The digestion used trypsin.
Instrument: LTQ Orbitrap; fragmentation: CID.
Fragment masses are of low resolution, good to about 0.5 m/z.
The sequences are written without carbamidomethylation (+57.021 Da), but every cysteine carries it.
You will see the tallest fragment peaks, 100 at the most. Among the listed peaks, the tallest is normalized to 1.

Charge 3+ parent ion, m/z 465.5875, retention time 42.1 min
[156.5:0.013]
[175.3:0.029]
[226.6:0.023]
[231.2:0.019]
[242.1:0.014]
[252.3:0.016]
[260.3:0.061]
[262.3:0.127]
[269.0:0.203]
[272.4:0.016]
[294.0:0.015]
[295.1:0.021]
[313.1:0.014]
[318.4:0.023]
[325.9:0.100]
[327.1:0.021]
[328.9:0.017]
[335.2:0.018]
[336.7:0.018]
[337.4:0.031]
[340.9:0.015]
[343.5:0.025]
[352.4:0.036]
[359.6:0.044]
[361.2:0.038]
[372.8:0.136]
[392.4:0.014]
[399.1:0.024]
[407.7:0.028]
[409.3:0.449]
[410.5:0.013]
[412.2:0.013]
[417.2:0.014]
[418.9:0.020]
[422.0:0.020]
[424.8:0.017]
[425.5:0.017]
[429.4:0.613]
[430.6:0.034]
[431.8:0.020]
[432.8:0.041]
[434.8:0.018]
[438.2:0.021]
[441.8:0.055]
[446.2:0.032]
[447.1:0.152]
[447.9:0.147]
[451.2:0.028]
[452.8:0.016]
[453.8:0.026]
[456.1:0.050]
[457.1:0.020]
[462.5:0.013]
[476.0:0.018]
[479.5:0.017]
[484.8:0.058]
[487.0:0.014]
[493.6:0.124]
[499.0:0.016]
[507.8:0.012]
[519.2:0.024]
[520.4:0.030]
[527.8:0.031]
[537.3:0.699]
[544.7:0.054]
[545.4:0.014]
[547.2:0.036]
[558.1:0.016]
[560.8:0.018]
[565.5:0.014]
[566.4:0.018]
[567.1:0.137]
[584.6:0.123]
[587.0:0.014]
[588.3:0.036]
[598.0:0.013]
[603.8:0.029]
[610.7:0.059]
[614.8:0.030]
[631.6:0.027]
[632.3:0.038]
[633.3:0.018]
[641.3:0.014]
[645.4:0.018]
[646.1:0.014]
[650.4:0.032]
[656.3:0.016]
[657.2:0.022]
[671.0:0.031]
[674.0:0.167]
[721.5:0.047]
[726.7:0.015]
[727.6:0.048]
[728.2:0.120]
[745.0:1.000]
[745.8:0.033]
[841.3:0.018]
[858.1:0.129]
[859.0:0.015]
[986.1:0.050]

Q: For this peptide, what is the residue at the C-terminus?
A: Arginine [R].

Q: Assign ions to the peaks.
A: y2 +SR at 262.3, y3 +F at 409.3, y4 +Q at 537.3, y4^2+ at 269.0, y5^2+ +L at 325.9, y6^2+ +A at 361.2, y9^2+ +GFE at 527.8, y10^2+ +N at 584.6, b6 at 674.0, b7 +A at 745.0, b7^2+ at 372.8, b8 +L at 858.1, b8^2+ at 429.4, b9^2+ +Q at 493.6, b10^2+ +F at 567.1, b7-NH3 at 728.2, y3 13C at 410.5, b7 13C at 745.8, b8 13C at 859.0

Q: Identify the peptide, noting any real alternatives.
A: ILNGFEALQFSR
Certainty: very high, 99%
Alternative assignments: none

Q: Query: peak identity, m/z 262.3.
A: m/z 262.3 is labelled y2, which refers to the last 2 residues (SR), charge 1+.

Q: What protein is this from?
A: LytR family transcriptional attenuator (C8U37_102135, A0A2T5IQC6), residues 204 to 215.

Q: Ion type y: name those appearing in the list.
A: y2, y3, y4, y5, y6, y9 and y10.

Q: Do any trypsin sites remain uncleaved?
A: No.